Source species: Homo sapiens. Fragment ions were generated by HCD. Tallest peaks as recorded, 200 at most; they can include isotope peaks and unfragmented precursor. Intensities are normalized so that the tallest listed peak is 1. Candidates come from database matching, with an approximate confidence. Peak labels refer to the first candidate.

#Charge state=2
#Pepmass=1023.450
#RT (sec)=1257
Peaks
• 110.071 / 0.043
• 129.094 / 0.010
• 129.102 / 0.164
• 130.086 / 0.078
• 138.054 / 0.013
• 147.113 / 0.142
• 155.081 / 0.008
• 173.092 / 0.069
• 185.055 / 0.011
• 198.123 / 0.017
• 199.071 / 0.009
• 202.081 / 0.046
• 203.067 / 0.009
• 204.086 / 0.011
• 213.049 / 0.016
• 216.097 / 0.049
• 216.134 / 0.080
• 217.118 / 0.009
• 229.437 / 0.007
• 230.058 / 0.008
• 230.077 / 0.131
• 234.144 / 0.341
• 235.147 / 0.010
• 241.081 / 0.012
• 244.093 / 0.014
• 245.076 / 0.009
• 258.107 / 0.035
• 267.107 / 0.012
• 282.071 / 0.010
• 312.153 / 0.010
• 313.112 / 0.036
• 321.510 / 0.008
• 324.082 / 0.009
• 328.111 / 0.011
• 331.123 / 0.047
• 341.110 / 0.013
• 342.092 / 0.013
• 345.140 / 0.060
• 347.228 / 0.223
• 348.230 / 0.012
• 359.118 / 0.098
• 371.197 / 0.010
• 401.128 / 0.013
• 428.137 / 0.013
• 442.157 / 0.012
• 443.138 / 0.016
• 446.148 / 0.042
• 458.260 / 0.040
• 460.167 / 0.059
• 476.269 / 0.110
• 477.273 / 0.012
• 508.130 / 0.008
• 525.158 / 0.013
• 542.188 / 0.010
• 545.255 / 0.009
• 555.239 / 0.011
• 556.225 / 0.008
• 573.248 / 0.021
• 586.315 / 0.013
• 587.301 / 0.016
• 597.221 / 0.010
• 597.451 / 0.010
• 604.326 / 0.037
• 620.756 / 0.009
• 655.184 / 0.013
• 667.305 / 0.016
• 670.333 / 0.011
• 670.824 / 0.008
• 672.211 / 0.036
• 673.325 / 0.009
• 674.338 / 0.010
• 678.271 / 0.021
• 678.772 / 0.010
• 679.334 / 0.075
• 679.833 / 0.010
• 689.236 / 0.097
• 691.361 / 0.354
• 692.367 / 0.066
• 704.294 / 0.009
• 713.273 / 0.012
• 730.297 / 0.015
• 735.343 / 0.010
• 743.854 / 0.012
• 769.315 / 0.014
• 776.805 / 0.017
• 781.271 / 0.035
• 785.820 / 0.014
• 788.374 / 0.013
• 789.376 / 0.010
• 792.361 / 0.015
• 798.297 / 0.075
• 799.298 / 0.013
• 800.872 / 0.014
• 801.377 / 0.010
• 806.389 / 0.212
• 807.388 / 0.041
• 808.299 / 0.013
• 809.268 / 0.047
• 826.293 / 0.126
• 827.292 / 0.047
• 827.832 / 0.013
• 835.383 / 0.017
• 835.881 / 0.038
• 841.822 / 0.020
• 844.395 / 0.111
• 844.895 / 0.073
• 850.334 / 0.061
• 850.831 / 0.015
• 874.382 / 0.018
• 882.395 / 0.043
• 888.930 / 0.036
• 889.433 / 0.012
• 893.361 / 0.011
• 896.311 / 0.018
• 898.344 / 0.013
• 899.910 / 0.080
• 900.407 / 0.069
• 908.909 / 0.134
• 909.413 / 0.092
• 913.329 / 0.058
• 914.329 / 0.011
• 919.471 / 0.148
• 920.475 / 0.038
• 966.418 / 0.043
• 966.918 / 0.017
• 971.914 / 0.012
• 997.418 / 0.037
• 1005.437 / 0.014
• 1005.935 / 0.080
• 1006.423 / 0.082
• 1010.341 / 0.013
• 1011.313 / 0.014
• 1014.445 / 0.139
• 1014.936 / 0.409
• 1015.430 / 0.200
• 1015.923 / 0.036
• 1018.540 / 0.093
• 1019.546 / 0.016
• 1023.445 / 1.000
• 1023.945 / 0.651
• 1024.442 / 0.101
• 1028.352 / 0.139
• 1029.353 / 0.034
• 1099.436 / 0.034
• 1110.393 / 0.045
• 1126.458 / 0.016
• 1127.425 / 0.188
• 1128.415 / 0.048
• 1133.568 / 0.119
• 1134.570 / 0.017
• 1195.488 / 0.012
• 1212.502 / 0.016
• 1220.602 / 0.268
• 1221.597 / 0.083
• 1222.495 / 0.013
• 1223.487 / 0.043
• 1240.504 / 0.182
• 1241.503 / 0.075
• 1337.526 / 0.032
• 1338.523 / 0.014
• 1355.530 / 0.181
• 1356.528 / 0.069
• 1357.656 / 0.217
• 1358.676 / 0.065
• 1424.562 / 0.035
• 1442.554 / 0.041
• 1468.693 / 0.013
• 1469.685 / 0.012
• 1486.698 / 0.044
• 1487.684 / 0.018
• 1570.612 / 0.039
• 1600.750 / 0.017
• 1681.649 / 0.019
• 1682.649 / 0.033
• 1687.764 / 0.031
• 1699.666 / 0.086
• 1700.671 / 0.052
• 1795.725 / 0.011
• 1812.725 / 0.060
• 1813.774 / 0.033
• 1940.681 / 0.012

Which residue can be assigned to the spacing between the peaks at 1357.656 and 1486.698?
The peaks are 129.042 apart, matching glutamate (E) with residue mass 129.043.

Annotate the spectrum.
p^2 at 1023.445; p^2 13C at 1023.945; p-NH3^2 at 1014.936; y6 at 691.361; y2 at 234.144; y11 at 1220.602; y3 at 347.228; y12 at 1357.656; y7 at 806.389; p-NH3^2 13C at 1015.430; b10 at 1127.425; b11 at 1240.504; b12 at 1355.530; y1-H2O at 129.102; y8 at 919.471; y1 at 147.113; p-H2O^2 at 1014.445; b9 at 1028.352; y16^2 at 908.909; b2 at 230.077; b7 at 826.293; y10 at 1133.568; y15^2 at 844.395; y4 at 476.269; p^2 13C2 at 1024.442; b3 at 359.118; b6 at 689.236; y9 at 1018.540; y16^2 13C at 909.413; b15 at 1699.666; y11 13C at 1221.597; y16-H2O^2 at 899.910; y2-H2O at 216.134; y1-NH3 at 130.086; y12^2 at 679.334; a7 at 798.297; b11 13C at 1241.503; y15^2 13C at 844.895; y16-H2O^2 13C at 900.407; b12 13C at 1356.528; y6 13C at 692.367; b15^2 at 850.334; SQE internal at 345.140; b16 at 1812.725; ESNE internal at 460.167; b8 at 913.329; b15 13C at 1700.671; SQ internal at 216.097; a3 at 331.123; b7 13C at 827.292; b7-NH3 at 809.268; a2 at 202.081; b10-NH3 at 1110.393; y13 at 1486.698; b11-NH3 at 1223.487; Imm-H at 110.071; y17^2 at 966.418; b4 at 446.148; y7 13C at 807.388; b13 at 1442.554; y4-H2O at 458.260; b14 at 1570.612; y15-NH3^2 at 835.881; y8 13C at 920.475; y5 at 604.326; p-NH3^2 13C2 at 1015.923; b6-NH3 at 672.211; QE internal at 258.107; b13-H2O at 1424.562; b9 13C at 1029.353; b15-NH3 at 1682.649; b12-H2O at 1337.526; y15 at 1687.764; b12^2 at 678.271; b15-NH3^2 at 841.822; b15-H2O at 1681.649; b8-NH3 at 896.311; b14-H2O^2 at 776.805; y14 at 1600.750; y15-H2O^2 at 835.383; y10 13C at 1134.570; y17^2 13C at 966.918; a11 at 1212.502; b2-NH3 at 213.049; y9 13C at 1019.546; y5-NH3 at 587.301; b15^2 13C at 850.831; y14-NH3^2 at 792.361; b9-NH3 at 1011.313; b12-H2O 13C at 1338.523; NE internal at 244.093; b14^2 at 785.820; y14^2 at 800.872; y13-H2O at 1468.693; y5-H2O at 586.315; b3-NH3 at 342.092; b4-H2O at 428.137; y7-H2O at 788.374; b11-H2O at 1222.495; b9-H2O at 1010.341; a7 13C at 799.298; b3-H2O at 341.110; y13^2 at 743.854; y4 13C at 477.273; b13-NH3^2 at 713.273; y3 13C at 348.230; EH internal at 267.107; y13-H2O 13C at 1469.685; y12-H2O^2 at 670.333; b8 13C at 914.329; b16-NH3 at 1795.725; SD-H2O internal at 185.055; y14^2 13C at 801.377; y6-NH3 at 674.338; b12^2 13C at 678.772; y7-H2O 13C at 789.376; y2 13C at 235.147; y13-NH3^2 at 735.343; y12^2 13C at 679.833; b5-H2O at 542.188; y2-NH3 at 217.118; SD internal at 203.067; b11^2 at 620.756; DE internal at 245.076; y12-NH3^2 at 670.824

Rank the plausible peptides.
#1 NDESNEHSDVIDSQELSK (99%)

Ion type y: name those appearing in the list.
y1, y2, y3, y4, y5, y6, y7, y8, y9, y10, y11, y12, y13, y14, y15, y16 and y17.